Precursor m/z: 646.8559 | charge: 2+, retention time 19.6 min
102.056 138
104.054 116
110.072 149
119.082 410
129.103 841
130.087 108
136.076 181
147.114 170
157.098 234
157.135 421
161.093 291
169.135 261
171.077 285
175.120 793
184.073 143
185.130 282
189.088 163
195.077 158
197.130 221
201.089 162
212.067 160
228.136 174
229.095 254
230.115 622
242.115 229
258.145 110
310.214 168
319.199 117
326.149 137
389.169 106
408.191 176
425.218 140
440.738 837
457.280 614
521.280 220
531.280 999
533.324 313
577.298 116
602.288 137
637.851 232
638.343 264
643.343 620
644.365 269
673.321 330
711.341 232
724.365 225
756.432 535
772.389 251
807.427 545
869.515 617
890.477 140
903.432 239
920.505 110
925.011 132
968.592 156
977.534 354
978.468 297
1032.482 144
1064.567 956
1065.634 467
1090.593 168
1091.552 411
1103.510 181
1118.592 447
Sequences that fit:
1. AIIDRFSSVER, very high
Intensity explained: 24%
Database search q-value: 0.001
Protein match: Methyl-accepting chemotaxis protein (DEACI_0123, A0A8S0XUJ7)
Organism: Acididesulfobacillus acetoxydans
Neutral mass: 1291.697 Da
Residues the ladder does not order: A1-I2, I3-D4, V9-E10
Ions assigned:
mz,ion
175.120,y1+
577.298,y5+
724.365,y6+
440.738,y7++
185.130,b2+
890.477,b8+
1118.592,b10+
978.468,y8-NH3+
1091.552,y9-NH3+
157.135,a2+
1090.593,a10+
637.851,precursor-H2O++
638.343,precursor-NH3++
102.056,imm. E
Further peaks fit a co-eluting peptide: TSAEMVAYYEK (2+, m/z 646.30): y1+ 147.114, b2+ 189.088, b4+ 389.169, y4+ 602.288, y5+ 673.321, y6+ 772.389, y7+ 903.432, y8+ 1032.482, y9+ 1103.510

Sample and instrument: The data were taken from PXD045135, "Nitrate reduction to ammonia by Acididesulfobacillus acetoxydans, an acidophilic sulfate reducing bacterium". The material is from Acididesulfobacillus acetoxydans. Recorded for this sample: strain: DSM 29876; material: cells; medium: anoxic basal medium with glycerol and yeast extract; time: mid-exponential phase; treatment: nitrate as electron acceptor (20 mM nitrate). Digestion of the proteins employed trypsin. Instrument: Orbitrap Exploris 480; fragmentation: HCD.